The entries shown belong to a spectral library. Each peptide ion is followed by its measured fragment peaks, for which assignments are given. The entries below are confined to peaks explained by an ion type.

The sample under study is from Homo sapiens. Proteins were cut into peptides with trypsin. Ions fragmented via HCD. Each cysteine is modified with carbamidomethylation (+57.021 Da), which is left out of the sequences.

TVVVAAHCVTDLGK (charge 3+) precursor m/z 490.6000
110.0713,"3347" imm(H)
129.1020,"5107" y1-H2O
130.0859,"1324" y1-NH3
133.0429,"306" imm(C(cam))
143.1175,"558" int VA-CO
147.1124,"1888" y1
159.1123,"2410" y3++
171.1123,"571" int VA
171.1487,"1732" int VV-CO
173.1280,"10000" a2
183.1119,"308" b2-H2O
186.1227,"500" y2-H2O
187.1069,"681" y2-NH3
199.1436,"1132" int VV
201.1228,"2808" b2
204.1337,"1729" y2
209.1033,"1044" int AH
270.1811,"423" int VVA
298.0962,"269" int HC
317.2175,"1138" y3
465.2259,"431" y8++
533.2909,"334" y5
632.3612,"349" y6
792.3896,"705" y7
929.4457,"331" y8
1071.5233,"327" y10
Estimated confidence: high, 99%